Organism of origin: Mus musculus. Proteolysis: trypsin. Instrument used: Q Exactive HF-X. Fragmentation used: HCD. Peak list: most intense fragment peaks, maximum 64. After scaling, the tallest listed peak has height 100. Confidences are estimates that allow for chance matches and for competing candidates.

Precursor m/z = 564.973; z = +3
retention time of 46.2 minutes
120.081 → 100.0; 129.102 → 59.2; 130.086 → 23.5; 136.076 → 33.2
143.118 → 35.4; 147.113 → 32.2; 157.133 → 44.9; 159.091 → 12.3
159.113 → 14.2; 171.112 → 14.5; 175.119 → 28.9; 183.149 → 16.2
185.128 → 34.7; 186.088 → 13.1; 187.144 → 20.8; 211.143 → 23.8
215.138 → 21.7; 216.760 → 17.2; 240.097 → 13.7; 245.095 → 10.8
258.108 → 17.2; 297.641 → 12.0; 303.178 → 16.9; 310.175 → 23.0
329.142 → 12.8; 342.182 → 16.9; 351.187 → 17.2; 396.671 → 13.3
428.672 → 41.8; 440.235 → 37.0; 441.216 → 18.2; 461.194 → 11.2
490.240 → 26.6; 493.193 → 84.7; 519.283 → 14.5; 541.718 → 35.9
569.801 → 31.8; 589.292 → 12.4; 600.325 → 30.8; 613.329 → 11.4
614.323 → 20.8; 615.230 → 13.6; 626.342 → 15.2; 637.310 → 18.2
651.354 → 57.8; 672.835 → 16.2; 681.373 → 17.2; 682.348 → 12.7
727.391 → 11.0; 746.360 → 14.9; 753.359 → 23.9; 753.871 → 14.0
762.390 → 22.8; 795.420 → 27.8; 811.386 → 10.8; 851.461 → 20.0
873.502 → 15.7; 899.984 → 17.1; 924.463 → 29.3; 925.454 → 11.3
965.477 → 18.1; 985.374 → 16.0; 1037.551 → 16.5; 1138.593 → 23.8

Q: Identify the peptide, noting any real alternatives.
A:
- LAEQITLENQIHQR | 0.99

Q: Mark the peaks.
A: 157.133 -> a(2) | 175.119 -> y(1) | 185.128 -> b(2) | 303.178 -> y(2) | 440.235 -> y(3) | 569.801 -> y(9)++ | 626.342 -> y(10)++ | 681.373 -> y(5) | 795.420 -> y(6) | 924.463 -> y(7) | 1037.551 -> y(8) | 1138.593 -> y(9)
Probable second peptide in the scan: RGHNEM[+15.9949]DEPM[+15.9949]FTQPLMYK, 4+, precursor 564.75. Ions: 147.113 -> y(1) | 310.175 -> y(2) | 351.187 -> b(3) | 441.216 -> y(3) | 651.354 -> y(5) | 985.374 -> b(8)